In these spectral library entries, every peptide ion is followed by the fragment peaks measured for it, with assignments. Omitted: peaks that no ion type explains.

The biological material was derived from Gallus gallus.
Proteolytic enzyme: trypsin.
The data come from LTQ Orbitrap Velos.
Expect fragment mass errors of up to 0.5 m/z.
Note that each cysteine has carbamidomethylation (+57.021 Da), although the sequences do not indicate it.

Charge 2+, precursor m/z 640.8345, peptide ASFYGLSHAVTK
248.21 0.058 y2
288.10 0.058 b3-H2O
347.35 0.027 y3
418.38 0.054 y4
441.29 0.031 a4
488.31 0.136 y9²⁺
498.25 0.032 a5
555.29 0.099 y5
561.88 0.210 y10²⁺
605.79 1.000 y11²⁺
755.48 0.080 y7
756.56 0.043 y7 iso1
794.41 0.063 y8-H2O
812.49 0.376 y8
813.52 0.151 y8 iso1
934.41 0.039 b9
975.60 0.135 y9
976.77 0.067 y9 iso1
1033.66 0.086 b10
1034.81 0.050 b10 iso1
Certainty: 0.99

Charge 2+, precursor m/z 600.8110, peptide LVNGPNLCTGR
185.14 0.067 a2
213.29 0.062 b2
232.15 0.071 y2
327.29 0.075 b3
333.13 0.092 y3
409.36 0.285 y7²⁺
463.39 0.052 b5-H2O
485.99 0.357 y9-H2O²⁺
493.20 0.340 y4
494.09 0.052 y4 iso1
494.85 1.000 y9²⁺
606.39 0.051 y5
708.55 0.055 b7
817.44 0.325 y7
818.60 0.100 y7 iso1
874.51 0.320 y8
875.59 0.098 y8 iso1
988.51 0.335 y9
989.70 0.169 y9 iso1
Certainty: 0.99